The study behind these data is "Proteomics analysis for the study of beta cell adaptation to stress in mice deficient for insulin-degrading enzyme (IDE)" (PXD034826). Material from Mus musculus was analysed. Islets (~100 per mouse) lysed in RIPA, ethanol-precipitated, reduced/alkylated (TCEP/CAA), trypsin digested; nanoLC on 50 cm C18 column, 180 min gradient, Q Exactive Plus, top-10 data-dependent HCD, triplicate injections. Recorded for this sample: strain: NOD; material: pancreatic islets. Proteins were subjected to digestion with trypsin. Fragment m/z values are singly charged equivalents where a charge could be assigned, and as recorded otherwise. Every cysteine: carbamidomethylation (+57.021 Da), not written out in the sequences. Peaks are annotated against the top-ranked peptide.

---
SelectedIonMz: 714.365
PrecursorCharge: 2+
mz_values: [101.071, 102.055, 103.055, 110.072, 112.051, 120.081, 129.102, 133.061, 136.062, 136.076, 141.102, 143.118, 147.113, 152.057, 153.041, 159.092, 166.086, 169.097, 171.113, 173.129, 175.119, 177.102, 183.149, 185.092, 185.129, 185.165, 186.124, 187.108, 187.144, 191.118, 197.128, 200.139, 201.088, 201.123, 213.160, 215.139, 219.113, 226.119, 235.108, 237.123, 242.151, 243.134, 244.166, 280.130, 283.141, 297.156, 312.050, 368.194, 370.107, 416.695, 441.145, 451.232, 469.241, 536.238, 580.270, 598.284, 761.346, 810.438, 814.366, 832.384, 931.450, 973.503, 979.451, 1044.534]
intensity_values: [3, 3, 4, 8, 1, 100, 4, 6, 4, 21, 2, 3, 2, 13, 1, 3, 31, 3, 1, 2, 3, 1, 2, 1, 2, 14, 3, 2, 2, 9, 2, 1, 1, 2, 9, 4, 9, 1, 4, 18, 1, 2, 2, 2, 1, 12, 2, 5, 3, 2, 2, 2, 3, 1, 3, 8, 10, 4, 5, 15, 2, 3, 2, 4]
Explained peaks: {"101.071": "immonium Q", "102.055": "immonium E", "120.081": "immonium F", "136.076": "immonium Y", "141.102": "internal PA-CO", "166.086": "y1+", "169.097": "internal PA", "185.165": "a2+", "213.160": "b2+", "219.113": "y2-H2O+", "235.108": "internal YA", "237.123": "y2+", "297.156": "internal PAQ", "368.194": "internal PAQA", "469.241": "internal PAQAT", "598.284": "internal PAQATE", "810.438": "b8+", "973.503": "b9+", "1044.534": "b10+"}
Candidate: VLPAQATEYAFAF
How sure: secure, 99%
Monoisotopic mass: 1426.7133 Da
Backbone bonds with an ion: 6 of 12
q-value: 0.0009
From protein: Staphylococcal nuclease domain-containing protein 1 (Snd1, Q78PY7)
Residues: 788-800
Organism: Mus musculus
Measured neutral mass: 1426.715 Da
Termini: one end was not made by the enzyme